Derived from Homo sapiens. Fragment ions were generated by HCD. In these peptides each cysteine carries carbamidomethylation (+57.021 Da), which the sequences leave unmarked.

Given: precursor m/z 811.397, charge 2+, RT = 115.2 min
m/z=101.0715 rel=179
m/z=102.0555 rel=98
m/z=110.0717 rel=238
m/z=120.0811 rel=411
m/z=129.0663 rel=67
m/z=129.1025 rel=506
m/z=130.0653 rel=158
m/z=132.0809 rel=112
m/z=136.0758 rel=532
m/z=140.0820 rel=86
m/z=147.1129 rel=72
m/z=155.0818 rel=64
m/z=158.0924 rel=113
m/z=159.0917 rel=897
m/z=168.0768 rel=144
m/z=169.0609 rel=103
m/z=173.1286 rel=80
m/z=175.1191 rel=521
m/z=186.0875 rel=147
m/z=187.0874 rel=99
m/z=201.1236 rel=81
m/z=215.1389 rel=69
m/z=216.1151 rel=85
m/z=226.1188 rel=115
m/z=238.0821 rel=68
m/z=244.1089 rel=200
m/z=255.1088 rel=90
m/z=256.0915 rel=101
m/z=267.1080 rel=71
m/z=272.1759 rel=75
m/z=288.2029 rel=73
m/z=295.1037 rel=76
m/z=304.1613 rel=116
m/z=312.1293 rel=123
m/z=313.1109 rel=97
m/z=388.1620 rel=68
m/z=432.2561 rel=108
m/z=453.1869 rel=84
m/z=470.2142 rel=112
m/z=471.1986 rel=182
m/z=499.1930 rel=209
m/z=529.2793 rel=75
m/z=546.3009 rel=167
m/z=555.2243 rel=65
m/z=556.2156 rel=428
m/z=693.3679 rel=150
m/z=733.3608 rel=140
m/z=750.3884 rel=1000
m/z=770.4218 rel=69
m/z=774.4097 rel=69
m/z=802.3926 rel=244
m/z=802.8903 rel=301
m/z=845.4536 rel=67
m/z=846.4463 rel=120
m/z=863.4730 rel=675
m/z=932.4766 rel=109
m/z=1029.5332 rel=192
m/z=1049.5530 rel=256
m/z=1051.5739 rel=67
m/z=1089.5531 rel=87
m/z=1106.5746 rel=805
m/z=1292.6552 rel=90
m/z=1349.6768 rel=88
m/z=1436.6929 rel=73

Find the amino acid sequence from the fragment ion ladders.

A neutral mass of 1620.779 Da follows from the precursor at m/z 811.397 with charge 2+.

Reading from the C-terminal end, the y series starts at water plus a proton (19.018):
y1 175.1191: +156.1013 = R
y2 304.1613: +129.0422 = E
y3 432.2561: +128.0948 = K
y4 546.3009: +114.0448 = N
y5 693.3679: +147.0670 = F
y6 750.3884: +57.0205 = G
y7 863.4730: +113.0846 = L/I
y8 1049.5530: +186.0800 = W
y9 1106.5746: +57.0216 = G
y10 1292.6552: +186.0806 = W
y11 1349.6768: +57.0216 = G
Mass difference, last y ion to MH+: 272.11 = a gap, left open

Result: [gap 272.11]GWGWLGFNKER, incomplete where a mass is shown. I and L are not distinguished.

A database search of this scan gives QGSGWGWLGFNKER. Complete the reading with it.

- QGS: calculated 272.112, observed 272.11
Whole peptide: calculated 1620.780 Da, measured 1620.779.

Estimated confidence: 99%
Labelled peaks: 175.1191 is y1, 304.1613 is y2, 432.2561 is y3, 546.3009 is y4, 693.3679 is y5, 750.3884 is y6, 863.4730 is y7, 1049.5530 is y8, 1106.5746 is y9, 1292.6552 is y10, 1349.6768 is y11, 186.0875 is b2, 733.3608 is y6-NH3, 846.4463 is y7-NH3, 1089.5531 is y9-NH3, 168.0768 is b2-H2O, 169.0609 is b2-NH3, 255.1088 is b3-H2O, 256.0915 is b3-NH3, 312.1293 is b4-H2O, 313.1109 is b4-NH3, 499.1930 is b5-NH3, 556.2156 is b6-NH3, 101.0715 is a1, 158.0924 is a2, 802.3926 is p-H2O 2+, 802.8903 is p-NH3 2+, 216.1151 is internal-GW-CO, 244.1089 is internal-GW, 388.1620 is internal-GSGW, 102.0555 is immonium E, 120.0811 is immonium F, 159.0917 is immonium W